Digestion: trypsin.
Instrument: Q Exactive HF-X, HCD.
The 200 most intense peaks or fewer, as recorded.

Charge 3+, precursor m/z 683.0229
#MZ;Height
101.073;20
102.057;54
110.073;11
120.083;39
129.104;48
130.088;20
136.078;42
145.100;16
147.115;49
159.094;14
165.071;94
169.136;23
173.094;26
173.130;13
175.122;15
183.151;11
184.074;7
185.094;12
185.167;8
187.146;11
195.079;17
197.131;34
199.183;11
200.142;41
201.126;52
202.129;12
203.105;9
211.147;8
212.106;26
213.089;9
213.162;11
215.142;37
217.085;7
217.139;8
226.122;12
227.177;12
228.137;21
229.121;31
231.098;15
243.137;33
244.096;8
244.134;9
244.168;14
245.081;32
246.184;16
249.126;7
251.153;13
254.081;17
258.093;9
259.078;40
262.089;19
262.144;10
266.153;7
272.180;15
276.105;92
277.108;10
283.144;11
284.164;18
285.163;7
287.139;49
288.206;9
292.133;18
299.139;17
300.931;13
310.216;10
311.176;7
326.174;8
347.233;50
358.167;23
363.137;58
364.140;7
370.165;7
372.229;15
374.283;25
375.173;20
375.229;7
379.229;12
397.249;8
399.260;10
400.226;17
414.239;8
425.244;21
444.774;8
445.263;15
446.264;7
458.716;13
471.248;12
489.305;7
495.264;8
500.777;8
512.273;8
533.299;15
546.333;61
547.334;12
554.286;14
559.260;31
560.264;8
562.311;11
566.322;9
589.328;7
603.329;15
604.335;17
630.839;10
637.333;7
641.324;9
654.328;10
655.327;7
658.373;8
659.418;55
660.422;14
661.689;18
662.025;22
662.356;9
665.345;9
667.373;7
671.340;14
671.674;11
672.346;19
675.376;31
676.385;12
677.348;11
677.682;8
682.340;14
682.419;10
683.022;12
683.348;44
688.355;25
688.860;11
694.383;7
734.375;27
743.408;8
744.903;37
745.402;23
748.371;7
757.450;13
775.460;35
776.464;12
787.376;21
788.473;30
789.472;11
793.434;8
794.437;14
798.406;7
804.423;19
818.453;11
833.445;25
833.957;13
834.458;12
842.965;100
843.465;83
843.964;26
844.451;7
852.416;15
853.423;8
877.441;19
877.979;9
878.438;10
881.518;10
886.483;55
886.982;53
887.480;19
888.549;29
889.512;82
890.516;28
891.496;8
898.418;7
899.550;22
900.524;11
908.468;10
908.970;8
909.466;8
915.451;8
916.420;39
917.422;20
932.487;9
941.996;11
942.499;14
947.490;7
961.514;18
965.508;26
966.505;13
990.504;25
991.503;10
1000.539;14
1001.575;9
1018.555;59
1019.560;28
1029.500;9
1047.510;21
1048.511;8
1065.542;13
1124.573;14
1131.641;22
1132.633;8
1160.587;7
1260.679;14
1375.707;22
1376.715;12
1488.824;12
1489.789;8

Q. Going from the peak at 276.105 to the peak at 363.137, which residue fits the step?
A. With a residue mass of 87.032, serine (S) matches the gap of 87.032.

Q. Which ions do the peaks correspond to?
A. 147.115 -> y1, 246.184 -> y2, 374.283 -> y3, 489.305 -> y4, 546.333 -> y5, 659.418 -> y6, 889.512 -> y8, 445.263 -> y8++, 1018.555 -> y9, 1131.641 -> y10, 566.322 -> y10++, 1260.679 -> y11, 630.839 -> y11++, 1375.707 -> y12, 688.355 -> y12++, 744.903 -> y13++, 794.437 -> y14++, 842.965 -> y15++, 562.311 -> y15+++, 886.483 -> y16++, 276.105 -> b2, 363.137 -> b3, 559.260 -> b5, 672.346 -> b6, 787.376 -> b7, 916.420 -> b8, 1029.500 -> b9, 129.104 -> y1-H2O, 130.088 -> y1-NH3, 1000.539 -> y9-H2O, 500.777 -> y9-H2O++, 833.957 -> y15-H2O++, 941.996 -> y17-NH3++, 212.106 -> b2-CH4SO, 258.093 -> b2-H2O, 259.078 -> b2-NH3, 299.139 -> b3-CH4SO, 495.264 -> b5-CH4SO, 852.416 -> b8-CH4SO, 898.418 -> b8-H2O, 965.508 -> b9-CH4SO, 661.689 -> p-CH4SO+++, 677.348 -> p-NH3+++, 683.022 -> p+++, 266.153 -> int(SPV-H2O), 284.164 -> int(SPV), 310.216 -> int(PVL), 358.167 -> int(LDE), 397.249 -> int(SPVL), 400.226 -> int(GDKV), 414.239 -> int(IGDK), 425.244 -> int(PVLD), 471.248 -> int(LDEL), 554.286 -> int(PVLDE), 667.373 -> int(PVLDEL), 101.073 -> imm(Q), 102.057 -> imm(E), 277.108 -> b2 isotope, 364.140 -> b3 isotope, 547.334 -> y5 isotope, 560.264 -> b5 isotope, 660.422 -> y6 isotope, 662.025 -> p-CH4SO+++ isotope, 662.356 -> p-CH4SO+++ 2nd isotope, 677.682 -> p-NH3+++ isotope, 688.860 -> y12++ isotope, 745.402 -> y13++ isotope, 834.458 -> y15-H2O++ isotope, 843.465 -> y15++ isotope, 843.964 -> y15++ 2nd isotope, 853.423 -> b8-CH4SO isotope, 886.982 -> y16++ isotope, 887.480 -> y16++ 2nd isotope, 890.516 -> y8 isotope, 917.422 -> b8 isotope, 942.499 -> y17-NH3++ isotope, 966.505 -> b9-CH4SO isotope, 1019.560 -> y9 isotope, 1376.715 -> y12 isotope

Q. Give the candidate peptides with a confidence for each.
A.
1) M(+15.99)QSPVLDELETEIGDKVK (prob. 0.99)
Probably co-isolated: EIYQVMWEIR/2 at m/z 683.85, with 175.122 -> y1, 243.137 -> b2, 288.206 -> y2, 603.329 -> y4, 734.375 -> y5, 833.445 -> y6, 1124.573 -> y8